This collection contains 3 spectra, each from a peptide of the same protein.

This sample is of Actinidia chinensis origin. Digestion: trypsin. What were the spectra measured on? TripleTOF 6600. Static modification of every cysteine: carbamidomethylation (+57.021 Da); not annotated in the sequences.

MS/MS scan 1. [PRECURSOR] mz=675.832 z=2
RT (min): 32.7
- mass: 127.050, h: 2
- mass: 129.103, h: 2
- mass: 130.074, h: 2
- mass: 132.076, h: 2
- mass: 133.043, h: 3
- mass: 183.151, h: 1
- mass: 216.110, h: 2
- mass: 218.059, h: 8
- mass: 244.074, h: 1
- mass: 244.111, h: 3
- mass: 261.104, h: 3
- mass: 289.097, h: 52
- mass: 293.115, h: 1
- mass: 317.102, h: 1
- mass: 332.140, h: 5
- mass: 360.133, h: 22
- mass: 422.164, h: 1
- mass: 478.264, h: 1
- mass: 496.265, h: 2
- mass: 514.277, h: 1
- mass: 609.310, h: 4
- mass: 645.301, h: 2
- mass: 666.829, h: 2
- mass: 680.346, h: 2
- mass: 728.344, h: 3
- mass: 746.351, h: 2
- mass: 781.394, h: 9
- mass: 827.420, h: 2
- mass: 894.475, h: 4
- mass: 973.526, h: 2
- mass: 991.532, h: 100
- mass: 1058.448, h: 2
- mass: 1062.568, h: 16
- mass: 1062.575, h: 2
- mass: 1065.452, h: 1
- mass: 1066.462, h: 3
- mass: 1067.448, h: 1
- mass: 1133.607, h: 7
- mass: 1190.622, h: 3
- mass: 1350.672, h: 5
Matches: {"CGAAPITAMMTVK": "99%"}
Fragment assignments:
129.103: y1-H2O
133.043: a1
218.059: b2
261.104: a3
289.097: b3
332.140: a4
360.133: b4
478.264: y4
496.265: y9 2+
609.310: y5
666.829: precursor-H2O 2+
680.346: y6
781.394: y7
894.475: y8
973.526: y9-H2O
991.532: y9
1062.568: y10
1133.607: y11
1190.622: y12

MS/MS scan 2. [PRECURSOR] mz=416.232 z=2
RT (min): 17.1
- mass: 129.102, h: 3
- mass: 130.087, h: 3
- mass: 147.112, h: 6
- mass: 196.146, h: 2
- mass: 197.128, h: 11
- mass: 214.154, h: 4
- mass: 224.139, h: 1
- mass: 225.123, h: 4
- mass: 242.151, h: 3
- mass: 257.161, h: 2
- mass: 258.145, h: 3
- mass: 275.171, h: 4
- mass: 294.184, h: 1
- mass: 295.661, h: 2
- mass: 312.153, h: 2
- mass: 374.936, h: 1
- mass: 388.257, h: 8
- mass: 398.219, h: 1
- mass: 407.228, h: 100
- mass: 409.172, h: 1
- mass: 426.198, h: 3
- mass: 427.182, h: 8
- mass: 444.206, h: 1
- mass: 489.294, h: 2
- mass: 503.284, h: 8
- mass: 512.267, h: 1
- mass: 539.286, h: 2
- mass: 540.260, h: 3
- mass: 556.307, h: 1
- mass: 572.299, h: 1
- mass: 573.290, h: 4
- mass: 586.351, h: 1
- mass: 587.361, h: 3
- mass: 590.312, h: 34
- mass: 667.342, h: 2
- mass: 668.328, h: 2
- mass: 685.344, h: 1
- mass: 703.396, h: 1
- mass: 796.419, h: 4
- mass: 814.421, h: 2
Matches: {"QLSDLQK": "99%"}
Fragment assignments:
129.102: y1-H2O
130.087: y1-NH3
147.112: y1
214.154: a2
224.139: b2-H2O
225.123: b2-NH3
242.151: b2
257.161: y2-H2O
258.145: y2-NH3
275.171: y2
295.661: y5 2+
312.153: b3-NH3
388.257: y3
407.228: precursor-H2O 2+
426.198: b4-H2O
427.182: b4-NH3
444.206: b4
503.284: y4
539.286: b5-H2O
540.260: b5-NH3
572.299: y5-H2O
573.290: y5-NH3
590.312: y5
667.342: b6-H2O
668.328: b6-NH3
685.344: b6
703.396: y6

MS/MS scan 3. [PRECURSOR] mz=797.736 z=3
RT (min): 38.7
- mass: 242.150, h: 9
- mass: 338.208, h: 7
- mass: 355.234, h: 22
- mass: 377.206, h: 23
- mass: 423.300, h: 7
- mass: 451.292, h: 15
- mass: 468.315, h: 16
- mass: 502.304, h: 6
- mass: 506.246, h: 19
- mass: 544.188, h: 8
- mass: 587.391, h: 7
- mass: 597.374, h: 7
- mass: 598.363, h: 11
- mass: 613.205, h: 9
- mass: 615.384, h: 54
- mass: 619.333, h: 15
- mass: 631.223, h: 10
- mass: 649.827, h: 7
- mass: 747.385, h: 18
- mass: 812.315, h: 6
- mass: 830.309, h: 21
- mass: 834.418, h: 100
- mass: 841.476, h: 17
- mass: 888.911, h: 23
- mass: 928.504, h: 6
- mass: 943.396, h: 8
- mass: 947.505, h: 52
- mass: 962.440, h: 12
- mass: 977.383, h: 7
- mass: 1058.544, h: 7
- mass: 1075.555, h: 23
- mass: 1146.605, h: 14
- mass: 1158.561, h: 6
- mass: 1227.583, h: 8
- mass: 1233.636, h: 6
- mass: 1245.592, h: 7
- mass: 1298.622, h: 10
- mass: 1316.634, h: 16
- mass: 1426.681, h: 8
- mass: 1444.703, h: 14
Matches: {"QLLLFPESDDSAQLSQIETEK": "99%"}
Fragment assignments:
242.150: b2
338.208: b3-NH3
355.234: b3
377.206: y3
451.292: b4-NH3
468.315: b4
506.246: y4
544.188: PESDD internal
587.391: a5
597.374: b5-H2O
598.363: b5-NH3
615.384: b5
619.333: y5
631.223: PESDDS internal
747.385: y6
834.418: y7
841.476: b7
888.911: y16 2+
928.504: b8
947.505: y8
962.440: y17 2+
1058.544: y9-NH3
1075.555: y9
1146.605: y10
1158.561: b10
1227.583: b11-H2O
1233.636: y11
1245.592: b11
1298.622: b12-H2O
1316.634: b12
1426.681: b13-H2O
1444.703: b13

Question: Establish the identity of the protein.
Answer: Pyrophosphate--fructose 6-phosphate 1-phosphotransferase subunit alpha (PFP-ALPHA, A0A2R6RM90).

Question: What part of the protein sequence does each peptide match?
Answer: QLSDLQK (10-16), QLLLFPESDDSAQLSQIETEK (377-397), CGAAPITAMMTVK (479-491).

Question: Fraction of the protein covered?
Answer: Covered: 41 of 617 residues = 7%.